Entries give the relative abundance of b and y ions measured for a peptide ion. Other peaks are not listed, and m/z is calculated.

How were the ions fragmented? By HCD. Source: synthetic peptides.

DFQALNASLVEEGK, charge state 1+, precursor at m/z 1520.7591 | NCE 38
    147.113   7 "y(1)"
    204.134   22 "y(2)"
    263.103   35 "b(2)"
    333.177   18 "y(3)"
    391.161   100 "b(3)"
    462.198   93 "b(4)"
    561.288   17 "y(5)"
    575.282   16 "b(5)"
    674.372   4 "y(6)"
    689.325   3 "b(6)"
    760.362   13 "b(7)"
    761.404   8 "y(7)"
    832.441   5 "y(8)"

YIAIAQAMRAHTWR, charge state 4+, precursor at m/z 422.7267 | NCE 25
    175.119   1 "y(1)"
    277.155   7 "b(2)"
    348.192   2 "b(3)"
    409.877   7 "y(10)^3"
    447.572   6 "y(11)^3"
    462.246   2 "y(3)"
    471.251   11 "y(12)^3"
    479.245   5 "y(7)^2"
    508.945   1 "y(13)^3"
    514.764   14 "y(8)^2"
    578.793   20 "y(9)^2"
    614.312   100 "y(10)^2"
    670.854   11 "y(11)^2"
    706.372   7 "y(12)^2"

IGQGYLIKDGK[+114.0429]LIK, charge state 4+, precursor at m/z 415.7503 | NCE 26
    147.113   38 "y(1)"
    171.113   16 "b(2)"
    260.197   11 "y(2)"
    299.171   7 "b(3)"
    308.213   4 "y(4)^2"
    356.193   11 "b(4)"
    373.281   7 "y(3)"
    381.248   2 "y(9)^3"
    429.907   2 "b(11)^3"
    435.603   1 "y(10)^3"
    458.285   33 "y(7)^2"
    494.777   3 "b(9)^2"
    497.296   5 "y(12)^3"
    505.296   12 "b(13)^3"
    514.827   53 "y(8)^2"
    519.256   14 "b(5)"
    523.287   5 "b(10)^2"
    571.369   38 "y(9)^2"
    615.419   3 "y(4)"
    632.340   5 "b(6)"
    644.356   8 "b(11)^2"
    652.900   32 "y(10)^2"
    672.440   6 "y(5)"
    681.411   100 "y(11)^2"
    745.440   23 "y(12)^2"
    787.467   20 "y(6)"
    915.562   13 "y(7)"
    1028.646   2 "y(8)"

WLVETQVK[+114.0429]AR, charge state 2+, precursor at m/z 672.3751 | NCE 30
    175.119   5 "y(1)"
    246.156   7 "y(2)"
    300.171   62 "b(2)"
    399.239   12 "b(3)"
    408.738   4 "y(6)^2"
    488.294   15 "y(3)"
    522.793   6 "y(8)^2"
    528.282   4 "b(4)"
    579.336   2 "y(9)^2"
    587.362   16 "y(4)"
    715.421   19 "y(5)"
    757.388   2 "b(6)"
    816.469   46 "y(6)"
    945.511   69 "y(7)"
    1044.580   100 "y(8)"
    1157.664   15 "y(9)"
    1169.631   2 "b(9)"

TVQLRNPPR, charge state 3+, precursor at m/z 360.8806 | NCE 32
    175.119   19 "y(1)"
    201.123   5 "b(2)"
    272.172   7 "y(2)"
    320.188   4 "y(5)^2"
    369.224   29 "y(3)"
    376.730   17 "y(6)^2"
    440.759   100 "y(7)^2"
    483.267   16 "y(4)"
    490.293   42 "y(8)^2"

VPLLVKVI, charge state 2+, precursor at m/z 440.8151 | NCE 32
    132.102   20 "y(1)"
    197.128   23 "b(2)"
    231.170   13 "y(2)"
    310.213   9 "b(3)"
    325.734   25 "b(6)^2"
    359.265   30 "y(3)"
    391.281   100 "y(7)^2"
    423.297   31 "b(4)"
    458.334   19 "y(4)"
    522.365   6 "b(5)"
    571.418   36 "y(5)"
    650.460   23 "b(6)"
    684.502   27 "y(6)"
    749.528   3 "b(7)"
    781.555   9 "y(7)"

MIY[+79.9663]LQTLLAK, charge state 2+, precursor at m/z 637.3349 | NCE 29
    147.113   22 "y(1)"
    218.150   8 "y(2)"
    245.132   21 "b(2)"
    331.234   4 "y(3)"
    444.318   5 "y(4)"
    488.161   24 "b(3)"
    545.366   5 "y(5)"
    571.815   37 "y(9)^2"
    601.246   5 "b(4)"
    673.424   17 "y(6)"
    786.508   18 "y(7)"
    1029.538   100 "y(8)"
    1142.622   6 "y(9)"

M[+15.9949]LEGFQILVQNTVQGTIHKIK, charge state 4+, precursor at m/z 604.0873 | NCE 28
    147.113   8 "y(1)"
    260.197   9 "y(2)"
    261.127   6 "b(2)"
    388.292   4 "y(3)"
    390.169   5 "b(3)"
    447.191   9 "b(4)"
    456.265   5 "y(12)^3"
    489.288   3 "y(13)^3"
    512.319   5 "y(9)^2"
    525.351   5 "y(4)"
    526.982   3 "y(14)^3"
    562.843   6 "y(10)^2"
    594.259   16 "b(5)"
    619.864   37 "y(11)^2"
    675.393   47 "y(18)^3"
    683.894   72 "y(12)^2"
    718.717   2 "b(19)^3"
    722.318   42 "b(6)"
    733.428   100 "y(13)^2"
    789.970   65 "y(14)^2"
    796.504   10 "y(7)"
    835.402   46 "b(7)"
    846.512   18 "y(15)^2"
    924.562   11 "y(8)"
    948.486   13 "b(8)"
    1013.525   2 "b(18)^2"
    1023.631   6 "y(9)"
    1047.554   2 "b(9)"
    1124.679   4 "y(10)"
    1238.722   5 "y(11)"

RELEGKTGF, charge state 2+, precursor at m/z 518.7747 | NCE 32
    166.086   29 "y(1)"
    223.108   29 "y(2)"
    286.151   5 "b(2)"
    324.155   15 "y(3)"
    357.201   2 "b(6)^2"
    407.725   44 "b(7)^2"
    436.235   33 "b(8)^2"
    452.250   3 "y(4)"
    509.272   6 "y(5)"
    528.278   34 "b(4)"
    585.299   36 "b(5)"
    638.314   2 "y(6)"
    713.394   100 "b(6)"
    751.398   2 "y(7)"
    814.442   8 "b(7)"
    871.463   3 "b(8)"
    880.441   1 "y(8)"

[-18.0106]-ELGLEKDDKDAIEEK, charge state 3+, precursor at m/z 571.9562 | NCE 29
    147.113   19 "y(1)"
    225.123   9 "b(2)"
    276.155   39 "y(2)"
    282.145   2 "b(3)"
    352.677   1 "y(6)^2"
    395.229   15 "b(4)"
    405.198   12 "y(3)"
    416.724   20 "y(7)^2"
    474.238   100 "y(8)^2"
    518.282   16 "y(4)"
    524.271   7 "b(5)"
    531.751   6 "y(9)^2"
    563.275   35 "b(10)^2"
    589.319   30 "y(5)"
    595.799   25 "y(10)^2"
    598.793   13 "b(11)^2"
    655.335   3 "b(12)^2"
    660.320   33 "y(11)^2"
    704.346   54 "y(6)"
    716.862   5 "y(12)^2"
    719.857   11 "b(13)^2"
    745.373   24 "y(13)^2"
    767.393   59 "b(7)"
    784.378   9 "b(14)^2"
    832.441   3 "y(7)"
    882.420   19 "b(8)"
    947.468   2 "y(8)"
    1010.515   4 "b(9)"
    1062.495   4 "y(9)"
    1125.542   1 "b(10)"